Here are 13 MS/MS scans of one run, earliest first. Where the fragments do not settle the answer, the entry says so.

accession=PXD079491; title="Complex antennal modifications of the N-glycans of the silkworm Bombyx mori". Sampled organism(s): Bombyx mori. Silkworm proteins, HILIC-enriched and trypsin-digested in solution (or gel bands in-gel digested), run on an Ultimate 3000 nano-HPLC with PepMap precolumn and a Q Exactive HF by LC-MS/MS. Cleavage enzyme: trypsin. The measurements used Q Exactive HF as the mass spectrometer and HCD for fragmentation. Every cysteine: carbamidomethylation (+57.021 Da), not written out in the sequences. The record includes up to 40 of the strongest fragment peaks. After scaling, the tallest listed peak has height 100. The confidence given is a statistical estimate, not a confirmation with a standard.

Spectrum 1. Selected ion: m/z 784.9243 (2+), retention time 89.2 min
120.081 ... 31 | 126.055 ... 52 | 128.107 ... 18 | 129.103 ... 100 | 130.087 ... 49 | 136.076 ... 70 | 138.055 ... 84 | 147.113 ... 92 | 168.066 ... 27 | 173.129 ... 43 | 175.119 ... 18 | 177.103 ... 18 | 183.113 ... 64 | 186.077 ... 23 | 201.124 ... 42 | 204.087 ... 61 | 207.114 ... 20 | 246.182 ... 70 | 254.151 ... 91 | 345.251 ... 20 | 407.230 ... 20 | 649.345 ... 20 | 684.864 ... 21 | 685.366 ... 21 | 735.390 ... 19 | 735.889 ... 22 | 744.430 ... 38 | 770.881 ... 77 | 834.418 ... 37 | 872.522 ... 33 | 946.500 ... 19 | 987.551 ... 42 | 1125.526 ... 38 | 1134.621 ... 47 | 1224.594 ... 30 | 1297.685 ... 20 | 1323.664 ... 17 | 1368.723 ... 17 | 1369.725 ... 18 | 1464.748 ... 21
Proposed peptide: VTAYFDKGENVVVK
Estimated probability: 99%
Alternatives: none
Mods: none | Theoretical neutral mass: 1567.8246 Da | Precursor error: +6.0 ppm | Intensity explained: 68% | Cleavages seen: 11 of 13 | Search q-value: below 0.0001 | Order not shown by the fragments: G8-N10
Peak annotations:
* 129.103 = y1-H2O
* 147.113 = y1
* 254.151 = b3-H2O
* 246.182 = y2
* 136.076 = immonium Y
* 183.113 = b2-H2O
* 130.087 = y1-NH3
* 1134.621 = y10
* 173.129 = a2
* 201.124 = b2
* 987.551 = y9
* 1125.526 = b10
* 744.430 = y7
* 872.522 = y8
* 120.081 = immonium F
* 1224.594 = b11
* 735.889 = y13^2 M+1
* 685.366 = y12^2 M+1
* 684.864 = y12^2
* 1297.685 = y11
* 649.345 = y11^2
* 345.251 = y3
* 735.390 = y13^2
* 1369.725 = y12 M+1
* 1368.723 = y12
* 1323.664 = b12

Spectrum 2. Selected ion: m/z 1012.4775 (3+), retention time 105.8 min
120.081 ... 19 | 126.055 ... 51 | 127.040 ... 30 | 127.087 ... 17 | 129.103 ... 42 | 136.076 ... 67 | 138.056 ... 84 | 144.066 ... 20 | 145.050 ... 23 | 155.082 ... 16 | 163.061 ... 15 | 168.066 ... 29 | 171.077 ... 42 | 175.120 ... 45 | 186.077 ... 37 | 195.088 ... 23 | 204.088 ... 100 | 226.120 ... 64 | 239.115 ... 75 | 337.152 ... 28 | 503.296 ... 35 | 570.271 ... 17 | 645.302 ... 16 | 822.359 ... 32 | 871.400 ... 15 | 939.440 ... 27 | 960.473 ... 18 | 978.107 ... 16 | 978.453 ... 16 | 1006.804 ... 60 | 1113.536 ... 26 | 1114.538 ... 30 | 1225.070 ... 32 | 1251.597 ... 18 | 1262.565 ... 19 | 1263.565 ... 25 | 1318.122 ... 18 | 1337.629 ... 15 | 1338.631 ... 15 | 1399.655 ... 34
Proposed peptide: HTYSVGSQIADHSDSLSHGQFYDTNIR
Estimated probability: 60%
Alternatives: none
Peak annotations:
* 239.115 = b2
* 136.076 = immonium Y
* 1006.804 = p-NH3^3
* 175.120 = y1
* 503.296 = y4
* 1114.538 = y9 M+1
* 1113.536 = y9
* 120.081 = immonium F
* 570.271 = b5-H2O
* 645.302 = b6
* 1338.631 = y11 M+1
* 1337.629 = y11

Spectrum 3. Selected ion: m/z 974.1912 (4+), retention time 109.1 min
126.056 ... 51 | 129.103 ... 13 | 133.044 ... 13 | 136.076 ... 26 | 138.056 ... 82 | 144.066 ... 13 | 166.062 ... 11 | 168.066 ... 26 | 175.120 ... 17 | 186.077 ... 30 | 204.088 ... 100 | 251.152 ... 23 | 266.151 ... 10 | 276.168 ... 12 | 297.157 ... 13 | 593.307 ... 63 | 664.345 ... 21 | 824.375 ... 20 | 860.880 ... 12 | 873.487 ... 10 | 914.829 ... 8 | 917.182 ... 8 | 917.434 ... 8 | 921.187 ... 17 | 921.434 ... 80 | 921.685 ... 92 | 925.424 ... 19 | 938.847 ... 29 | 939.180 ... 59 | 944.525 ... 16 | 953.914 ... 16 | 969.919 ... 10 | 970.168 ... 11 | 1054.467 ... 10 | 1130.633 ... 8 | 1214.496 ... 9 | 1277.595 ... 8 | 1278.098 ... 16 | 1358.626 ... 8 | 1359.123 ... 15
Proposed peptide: ADPNGEGPAALHVEQCVCPPAYTGTSCETCAPGYTR
Estimated probability: 90%
Alternatives: none
Mods: only the fixed ones | Theoretical neutral mass: 3892.6549 Da | Precursor error: +20.7 ppm | Intensity explained: 25% | Cleavages seen: 8 of 35 | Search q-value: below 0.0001 | Order not shown by the fragments: A1-S26, P32-Y34
Peak annotations:
* 593.307 = y5
* 136.076 = immonium Y
* 664.345 = y6
* 824.375 = y7
* 925.424 = y8
* 175.120 = y1
* 297.157 = y5^2
* 133.044 = immonium C(cam)
* 276.168 = y2
* 970.168 = p-NH3^4 M+1
* 266.151 = internal PPA
* 1054.467 = y9
* 969.919 = p-NH3^4
* 1214.496 = y10

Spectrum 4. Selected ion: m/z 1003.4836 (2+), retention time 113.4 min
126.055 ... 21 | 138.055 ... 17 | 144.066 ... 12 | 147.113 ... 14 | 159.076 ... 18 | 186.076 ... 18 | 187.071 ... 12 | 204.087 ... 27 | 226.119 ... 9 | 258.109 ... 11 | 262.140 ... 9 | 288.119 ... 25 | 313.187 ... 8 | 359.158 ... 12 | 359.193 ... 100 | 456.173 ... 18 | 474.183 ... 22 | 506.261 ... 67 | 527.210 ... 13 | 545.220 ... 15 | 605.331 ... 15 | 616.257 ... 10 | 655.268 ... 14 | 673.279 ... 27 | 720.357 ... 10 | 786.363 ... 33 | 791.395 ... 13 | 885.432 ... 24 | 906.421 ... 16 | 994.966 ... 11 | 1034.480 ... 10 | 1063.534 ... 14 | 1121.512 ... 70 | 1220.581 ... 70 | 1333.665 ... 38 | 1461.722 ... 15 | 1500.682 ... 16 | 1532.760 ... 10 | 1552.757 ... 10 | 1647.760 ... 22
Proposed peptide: TGEADAQIVSQDADVFPDK
Estimated probability: 99%
Alternatives: none
Mods: none | Theoretical neutral mass: 2004.9276 Da | Precursor error: +12.5 ppm | Intensity explained: 85% | Cleavages seen: 17 of 18 | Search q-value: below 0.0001 | Order not shown by the fragments: T1-G2
Peak annotations:
* 359.193 = y3
* 1121.512 = y10
* 1220.581 = y11
* 506.261 = y4
* 1333.665 = y12
* 786.363 = b8
* 673.279 = b7
* 288.119 = b3
* 885.432 = b9
* 1647.760 = b16
* 474.183 = b5
* 159.076 = b2
* 456.173 = b5-H2O
* 906.421 = y8
* 1500.682 = b15
* 545.220 = b6
* 605.331 = y5
* 1461.722 = y13
* 655.268 = b7-H2O
* 147.113 = y1
* 527.210 = b6-H2O
* 791.395 = y7
* 359.158 = b4
* 187.071 = internal GE
* 258.109 = internal GEA
* 994.966 = p-NH3^2
* 1532.760 = y14
* 720.357 = y6
* 1034.480 = y9
* 262.140 = y2
* 313.187 = internal AQI

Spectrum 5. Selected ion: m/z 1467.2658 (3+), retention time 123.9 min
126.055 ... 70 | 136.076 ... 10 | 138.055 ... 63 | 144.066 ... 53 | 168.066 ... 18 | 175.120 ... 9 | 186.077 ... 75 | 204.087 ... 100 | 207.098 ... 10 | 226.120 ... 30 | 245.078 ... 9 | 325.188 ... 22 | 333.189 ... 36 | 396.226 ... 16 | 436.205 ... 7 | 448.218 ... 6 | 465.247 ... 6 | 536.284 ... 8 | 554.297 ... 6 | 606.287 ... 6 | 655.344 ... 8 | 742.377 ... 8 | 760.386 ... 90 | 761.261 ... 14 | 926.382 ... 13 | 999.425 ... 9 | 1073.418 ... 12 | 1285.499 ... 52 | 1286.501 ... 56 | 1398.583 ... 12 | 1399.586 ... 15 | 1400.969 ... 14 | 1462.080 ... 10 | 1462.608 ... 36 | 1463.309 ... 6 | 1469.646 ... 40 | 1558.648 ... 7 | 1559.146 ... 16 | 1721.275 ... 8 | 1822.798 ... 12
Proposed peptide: DESDENACTVELDPNRAPDCDPNQCVLPDCFCSADGTR
Estimated probability: 60%
Alternatives: none
Peak annotations:
* 1286.501 = y11 M+1
* 1285.499 = y11
* 333.189 = y3
* 1399.586 = y12 M+1
* 761.261 = b7
* 1398.583 = y12
* 1073.418 = y9
* 175.120 = y1
* 245.078 = b2
* 448.218 = y4
* 606.287 = y6

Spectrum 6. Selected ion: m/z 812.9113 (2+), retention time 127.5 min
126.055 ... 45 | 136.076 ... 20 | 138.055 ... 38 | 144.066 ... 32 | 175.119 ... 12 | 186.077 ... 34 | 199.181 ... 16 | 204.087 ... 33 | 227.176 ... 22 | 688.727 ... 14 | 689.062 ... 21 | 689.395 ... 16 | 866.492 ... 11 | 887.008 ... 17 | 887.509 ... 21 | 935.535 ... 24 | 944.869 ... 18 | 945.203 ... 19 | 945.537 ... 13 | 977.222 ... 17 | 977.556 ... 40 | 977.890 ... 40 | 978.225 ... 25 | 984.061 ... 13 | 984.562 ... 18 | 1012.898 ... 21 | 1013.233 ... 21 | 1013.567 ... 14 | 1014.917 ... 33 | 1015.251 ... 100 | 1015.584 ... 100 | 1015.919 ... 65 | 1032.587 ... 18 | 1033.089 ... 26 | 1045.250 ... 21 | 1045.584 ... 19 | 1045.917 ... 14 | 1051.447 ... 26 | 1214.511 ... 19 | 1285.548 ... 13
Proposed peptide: LLLAYGGQEFEDNR
Estimated probability: 90%
Alternatives: none
Mods: none | Theoretical neutral mass: 1623.7893 Da | Precursor error: +11.5 ppm | Intensity explained: 12% | Cleavages seen: 5 of 13 | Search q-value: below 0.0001 | Order not shown by the fragments: G6-N13
Peak annotations:
* 1051.447 = y9
* 227.176 = b2
* 136.076 = immonium Y
* 1214.511 = y10
* 199.181 = a2
* 1285.548 = y11
* 175.119 = y1

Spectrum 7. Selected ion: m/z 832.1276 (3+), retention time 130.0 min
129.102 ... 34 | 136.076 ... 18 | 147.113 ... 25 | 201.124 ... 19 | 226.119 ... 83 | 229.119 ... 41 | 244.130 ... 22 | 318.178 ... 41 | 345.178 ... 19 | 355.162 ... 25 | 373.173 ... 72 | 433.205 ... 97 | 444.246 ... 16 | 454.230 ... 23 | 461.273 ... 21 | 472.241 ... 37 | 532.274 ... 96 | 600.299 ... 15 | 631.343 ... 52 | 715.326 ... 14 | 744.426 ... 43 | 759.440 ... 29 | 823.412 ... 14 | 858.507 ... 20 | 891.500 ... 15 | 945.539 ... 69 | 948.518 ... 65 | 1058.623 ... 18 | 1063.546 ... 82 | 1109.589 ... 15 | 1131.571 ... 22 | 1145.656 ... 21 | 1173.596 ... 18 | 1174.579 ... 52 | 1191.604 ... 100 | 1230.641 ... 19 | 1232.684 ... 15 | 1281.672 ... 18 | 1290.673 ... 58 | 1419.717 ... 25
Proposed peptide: LAPEHTILATNTSSISVNAIGSGIK
Estimated probability: 90%
Alternatives: none
Mods: none | Theoretical neutral mass: 2493.3439 Da | Precursor error: +6.9 ppm | Intensity explained: 20% | Cleavages seen: 8 of 24 | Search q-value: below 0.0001 | Order not shown by the fragments: L1-T12, N18-I20, G21-I24
Peak annotations:
* 945.539 = y10
* 129.102 = y1-H2O
* 759.440 = y8
* 147.113 = y1
* 1419.717 = b14-NH3
* 1145.656 = y12
* 461.273 = y5
* 858.507 = y9
* 1058.623 = y11
* 444.246 = y5-NH3
* 1232.684 = y13
Apparently also in the isolation window: GSVEVQDGFLVVNGNK/2 at m/z 831.44, with b3 244.130, y3 318.178, b4 373.173, b5 472.241, b6 600.299, b7 715.326, b11 1131.571, b12 1230.641

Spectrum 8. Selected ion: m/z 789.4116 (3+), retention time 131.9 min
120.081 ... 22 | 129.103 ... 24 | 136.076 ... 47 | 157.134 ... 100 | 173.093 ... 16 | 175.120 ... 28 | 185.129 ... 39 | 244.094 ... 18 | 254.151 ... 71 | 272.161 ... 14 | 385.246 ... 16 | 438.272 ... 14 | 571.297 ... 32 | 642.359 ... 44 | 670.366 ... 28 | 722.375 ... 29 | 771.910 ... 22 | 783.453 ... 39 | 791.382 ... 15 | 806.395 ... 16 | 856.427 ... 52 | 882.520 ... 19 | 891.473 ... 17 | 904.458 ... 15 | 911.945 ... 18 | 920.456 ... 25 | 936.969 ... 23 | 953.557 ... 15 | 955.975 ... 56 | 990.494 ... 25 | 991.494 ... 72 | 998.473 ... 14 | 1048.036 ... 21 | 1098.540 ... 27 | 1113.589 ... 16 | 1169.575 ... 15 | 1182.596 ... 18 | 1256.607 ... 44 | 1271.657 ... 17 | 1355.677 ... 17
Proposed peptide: ATVLAAQGADLVSAGHFDGPAIER
Estimated probability: 99%
Alternatives: none
Mods: none | Theoretical neutral mass: 2365.2026 Da | Precursor error: +4.4 ppm | Intensity explained: 52% | Cleavages seen: 13 of 23 | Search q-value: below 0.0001 | Order not shown by the fragments: A1-T2, G8-L11, G15-H16, F17-D18, G19-E23
Peak annotations:
* 991.494 = y20^2
* 254.151 = b3-H2O
* 955.975 = y19^2
* 856.427 = y17^2
* 642.359 = y6
* 1256.607 = y12
* 175.120 = y1
* 1098.540 = y10
* 920.456 = y18^2
* 120.081 = immonium F
* 1048.036 = y21^2
* 911.945 = y18-NH3^2
* 244.094 = internal GAD
* 1355.677 = y13
* 385.246 = b4
* 173.093 = b2
* 904.458 = y8
* 1169.575 = y11
* 272.161 = b3
* 438.272 = b5-H2O
Apparently also in the isolation window: AIADGVHVQYQVSNEVATGTCAVLVTGTHR/4 at m/z 789.15, with b2 185.129, y5 571.297, y6 670.366, y7 783.453, y8 882.520, b9 891.473, y9 953.557, y10 1113.589, b11 1182.596, y12 1271.657

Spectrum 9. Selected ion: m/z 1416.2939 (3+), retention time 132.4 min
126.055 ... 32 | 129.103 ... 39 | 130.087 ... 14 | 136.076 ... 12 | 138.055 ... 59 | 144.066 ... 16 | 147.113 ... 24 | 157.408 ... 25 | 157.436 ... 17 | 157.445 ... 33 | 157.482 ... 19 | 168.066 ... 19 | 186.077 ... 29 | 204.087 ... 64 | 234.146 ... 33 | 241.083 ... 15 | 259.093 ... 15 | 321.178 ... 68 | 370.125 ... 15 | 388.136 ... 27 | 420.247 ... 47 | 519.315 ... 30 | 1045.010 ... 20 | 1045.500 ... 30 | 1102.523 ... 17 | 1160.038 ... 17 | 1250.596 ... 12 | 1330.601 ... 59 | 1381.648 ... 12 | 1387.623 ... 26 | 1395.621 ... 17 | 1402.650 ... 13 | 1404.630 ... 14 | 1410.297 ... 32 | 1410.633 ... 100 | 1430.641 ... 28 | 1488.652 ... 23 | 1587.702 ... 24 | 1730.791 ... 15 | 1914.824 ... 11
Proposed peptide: EEEIESAKENLDAEPEDDDQNEENRLEEAEEVVVSSK
Estimated probability: 90%
Alternatives: none
Mods: none | Theoretical neutral mass: 4245.8681 Da | Precursor error: -1.9 ppm | Intensity explained: 58% | Cleavages seen: 12 of 36 | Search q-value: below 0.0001 | Order not shown by the fragments: I4-D12, A13-E14, P15-D17, Q20-V32
Peak annotations:
* 1410.633 = p-NH3^3
* 321.178 = y3
* 1330.601 = y23^2
* 420.247 = y4
* 129.103 = y1-H2O
* 234.146 = y2
* 1410.297 = p-H2O^3
* 519.315 = y5
* 1430.641 = y25^2
* 388.136 = b3
* 1387.623 = b12
* 147.113 = y1
* 1587.702 = b14
* 1045.010 = y18^2
* 1102.523 = y19^2
* 1160.038 = y20^2
* 241.083 = b2-H2O
* 259.093 = b2
* 370.125 = b3-H2O
* 130.087 = y1-NH3

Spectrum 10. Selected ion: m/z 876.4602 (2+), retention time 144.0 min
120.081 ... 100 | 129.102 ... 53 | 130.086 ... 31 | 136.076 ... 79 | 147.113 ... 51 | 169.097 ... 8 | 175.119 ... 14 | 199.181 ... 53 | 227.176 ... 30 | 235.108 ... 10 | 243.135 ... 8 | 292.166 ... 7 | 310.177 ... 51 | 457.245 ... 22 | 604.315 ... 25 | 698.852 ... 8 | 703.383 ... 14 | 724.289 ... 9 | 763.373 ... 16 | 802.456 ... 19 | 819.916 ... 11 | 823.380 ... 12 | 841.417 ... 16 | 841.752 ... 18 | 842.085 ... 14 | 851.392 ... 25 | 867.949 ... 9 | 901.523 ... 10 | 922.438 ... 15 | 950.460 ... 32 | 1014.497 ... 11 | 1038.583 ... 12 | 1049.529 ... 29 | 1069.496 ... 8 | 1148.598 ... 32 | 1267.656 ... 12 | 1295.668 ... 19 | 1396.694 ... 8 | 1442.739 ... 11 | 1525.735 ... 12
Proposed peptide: ILEENDHVVVFFYK
Estimated probability: 99%
Alternatives: none
Mods: none | Theoretical neutral mass: 1750.8930 Da | Precursor error: +7.3 ppm | Intensity explained: 86% | Cleavages seen: 12 of 13 | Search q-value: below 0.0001 | Order not shown by the fragments: N5-D6
Peak annotations:
* 120.081 = immonium F
* 136.076 = immonium Y
* 199.181 = a2
* 129.102 = y1-H2O
* 310.177 = y2
* 147.113 = y1
* 950.460 = b8
* 1148.598 = b10
* 130.086 = y1-NH3
* 227.176 = b2
* 1049.529 = b9
* 604.315 = y4
* 851.392 = b7
* 457.245 = y3
* 1295.668 = b11
* 802.456 = y6
* 763.373 = y12^2
* 703.383 = y5
* 1525.735 = y12
* 1267.656 = y10
* 1038.583 = y8
* 1442.739 = b12
* 819.916 = y13^2
* 901.523 = y7
* 867.949 = p-NH3^2
* 1396.694 = y11
* 243.135 = internal LE
* 698.852 = y11^2
* 292.166 = y2-H2O

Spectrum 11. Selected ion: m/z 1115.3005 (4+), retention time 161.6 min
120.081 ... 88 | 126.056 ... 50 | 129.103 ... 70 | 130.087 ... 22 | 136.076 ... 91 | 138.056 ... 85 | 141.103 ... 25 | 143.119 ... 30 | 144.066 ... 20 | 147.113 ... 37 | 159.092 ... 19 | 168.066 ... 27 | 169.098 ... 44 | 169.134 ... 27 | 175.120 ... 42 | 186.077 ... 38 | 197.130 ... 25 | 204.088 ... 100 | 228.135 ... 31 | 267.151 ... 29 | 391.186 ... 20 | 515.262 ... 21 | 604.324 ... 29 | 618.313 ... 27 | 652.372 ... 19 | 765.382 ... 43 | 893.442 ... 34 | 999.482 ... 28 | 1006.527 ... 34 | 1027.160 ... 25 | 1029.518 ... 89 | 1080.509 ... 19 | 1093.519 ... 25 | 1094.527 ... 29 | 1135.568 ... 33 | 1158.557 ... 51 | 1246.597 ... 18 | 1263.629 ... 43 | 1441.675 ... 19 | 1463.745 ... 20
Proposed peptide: FFQDIYNETTTKPFVHPDSQPSTSNITVQELQFNLDEK
Estimated probability: 90%
Alternatives: none
Mods: none | Theoretical neutral mass: 4457.1339 Da | Precursor error: +8.7 ppm | Intensity explained: 41% | Cleavages seen: 10 of 37 | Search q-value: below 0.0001 | Order not shown by the fragments: F1-N25, T27-V28, N34-L35, D36-E37
Peak annotations:
* 136.076 = immonium Y
* 120.081 = immonium F
* 129.103 = y1-H2O
* 765.382 = y6
* 1263.629 = y10
* 147.113 = y1
* 893.442 = y7
* 1006.527 = y8
* 1135.568 = y9
* 267.151 = a2
* 618.313 = y5
* 130.087 = y1-NH3
* 1463.745 = y12
* 391.186 = y3
* 1441.675 = b25^2
* 1246.597 = y10-NH3

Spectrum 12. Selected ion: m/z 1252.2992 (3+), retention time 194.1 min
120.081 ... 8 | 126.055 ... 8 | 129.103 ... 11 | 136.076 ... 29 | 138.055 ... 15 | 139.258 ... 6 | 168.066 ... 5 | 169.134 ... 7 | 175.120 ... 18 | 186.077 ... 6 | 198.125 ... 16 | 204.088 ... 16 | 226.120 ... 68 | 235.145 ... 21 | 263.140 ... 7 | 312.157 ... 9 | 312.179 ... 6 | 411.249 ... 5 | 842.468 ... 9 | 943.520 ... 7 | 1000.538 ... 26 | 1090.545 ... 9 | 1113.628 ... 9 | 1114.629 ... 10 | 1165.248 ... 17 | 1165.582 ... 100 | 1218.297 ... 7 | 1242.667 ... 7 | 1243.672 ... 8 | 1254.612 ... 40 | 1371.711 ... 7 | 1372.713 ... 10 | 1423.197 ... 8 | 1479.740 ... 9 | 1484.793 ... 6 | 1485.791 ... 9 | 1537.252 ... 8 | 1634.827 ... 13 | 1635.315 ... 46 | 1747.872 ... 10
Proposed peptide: YVPQPVDINTCSVYDKYDILEEIGTGAFGVVHR
Estimated probability: 90%
Alternatives: none
Mods: only the fixed ones | Theoretical neutral mass: 3753.8349 Da | Precursor error: +10.9 ppm | Intensity explained: 33% | Cleavages seen: 11 of 32 | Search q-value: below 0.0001 | Order not shown by the fragments: Y1-V2, P3-I19, G26-V30
Peak annotations:
* 136.076 = immonium Y
* 1000.538 = y10
* 235.145 = a2
* 175.120 = y1
* 1372.713 = y13 M+1
* 1114.629 = y11 M+1
* 312.157 = internal PVD
* 1113.628 = y11
* 842.468 = y8
* 1485.791 = y14 M+1
* 1243.672 = y12 M+1
* 120.081 = immonium F
* 1242.667 = y12
* 1371.711 = y13
* 263.140 = b2
* 943.520 = y9
* 1484.793 = y14
* 312.179 = y2
* 411.249 = y3

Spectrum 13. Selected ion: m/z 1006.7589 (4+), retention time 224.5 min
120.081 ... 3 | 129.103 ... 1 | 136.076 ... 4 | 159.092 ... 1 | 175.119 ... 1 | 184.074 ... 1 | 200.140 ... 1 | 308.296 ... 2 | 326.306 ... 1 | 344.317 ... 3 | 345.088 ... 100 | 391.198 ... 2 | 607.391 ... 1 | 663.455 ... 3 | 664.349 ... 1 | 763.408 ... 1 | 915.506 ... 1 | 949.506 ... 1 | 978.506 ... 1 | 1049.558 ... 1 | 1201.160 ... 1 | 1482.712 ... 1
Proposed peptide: NLYPATGYLVLVWETLGMMMGELYTEVSVVFENVR
Estimated probability: 60%
Alternatives: none
Peak annotations:
* 136.076 = immonium Y
* 120.081 = immonium F
* 391.198 = b3
* 159.092 = immonium W
* 664.349 = y5
* 949.506 = y8
* 763.408 = y6
* 175.119 = y1
* 200.140 = a2